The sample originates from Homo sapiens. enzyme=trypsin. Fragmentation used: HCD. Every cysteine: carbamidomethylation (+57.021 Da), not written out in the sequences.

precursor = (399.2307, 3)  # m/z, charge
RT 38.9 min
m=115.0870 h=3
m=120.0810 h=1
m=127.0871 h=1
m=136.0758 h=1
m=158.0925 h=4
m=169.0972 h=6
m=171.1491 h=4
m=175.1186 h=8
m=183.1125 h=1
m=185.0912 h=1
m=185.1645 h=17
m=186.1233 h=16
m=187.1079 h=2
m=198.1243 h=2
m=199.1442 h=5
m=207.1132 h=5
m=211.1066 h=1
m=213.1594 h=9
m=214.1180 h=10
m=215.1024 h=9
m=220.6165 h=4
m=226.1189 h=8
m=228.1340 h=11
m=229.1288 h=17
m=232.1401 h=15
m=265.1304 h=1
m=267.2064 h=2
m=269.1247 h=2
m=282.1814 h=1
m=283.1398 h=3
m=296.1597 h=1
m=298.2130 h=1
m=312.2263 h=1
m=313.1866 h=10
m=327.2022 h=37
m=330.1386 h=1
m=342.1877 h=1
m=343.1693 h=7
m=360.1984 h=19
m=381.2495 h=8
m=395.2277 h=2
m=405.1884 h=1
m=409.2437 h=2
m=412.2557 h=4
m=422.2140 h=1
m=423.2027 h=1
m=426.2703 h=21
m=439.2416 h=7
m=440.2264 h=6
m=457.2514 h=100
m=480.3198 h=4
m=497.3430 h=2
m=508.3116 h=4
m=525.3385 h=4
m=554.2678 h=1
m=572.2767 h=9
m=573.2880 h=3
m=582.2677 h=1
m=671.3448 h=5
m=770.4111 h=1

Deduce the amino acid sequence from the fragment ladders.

The neutral mass calculated from the precursor m/z 399.2307 and charge 3+ is 1194.670 Da.

y series, read from the C-terminus, starting from water plus a proton (19.018):
y1 175.1186: +156.1008 = R
y2 232.1401: +57.0215 = G
y3 360.1984: +128.0583 = Q
y4 457.2514: +97.0530 = P
y5 572.2767: +115.0253 = D
y6 671.3448: +99.0681 = V
y7 770.4111: +99.0663 = V
Subtracting the last y ion from MH+: 425.27 = unidentified residues

b ladder from the N-terminus, baseline proton = 1.007:
b2 213.1594: +212.1521 = maybe L/I + V; order not shown
b3 327.2022: +114.0428 = N
b4 426.2703: +99.0681 = V
b5 525.3385: +99.0682 = V

Sequence with mass gaps: {212.1521}NVVVDPQGR.

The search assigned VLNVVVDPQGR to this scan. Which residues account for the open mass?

VL weighs 212.152, for the gap of 212.1521.
The peptide's calculated mass is 1194.672 Da.

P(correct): 99%
Ions assigned:
158.0925: y1-NH3
171.1491: int VV-CO
175.1186: y1
185.1645: a2
186.1233: int NV-CO
187.1079: int VD-CO
198.1243: int PQ-CO
199.1442: int VV
213.1594: b2
214.1180: int NV
215.1024: int VD
220.6165: y4-NH3 2+
226.1189: int PQ
228.1340: int LN
229.1288: y4 2+
232.1401: y2
283.1398: int PQG
298.2130: int VVV
313.1866: int NVV
327.2022: b3
342.1877: y3-H2O
343.1693: y3-NH3
360.1984: y3
409.2437: b4-NH3
412.2557: int NVVV
426.2703: b4
439.2416: y4-H2O
440.2264: y4-NH3
457.2514: y4
497.3430: a5
508.3116: b5-NH3
525.3385: b5
554.2678: y5-H2O
572.2767: y5
671.3448: y6
770.4111: y7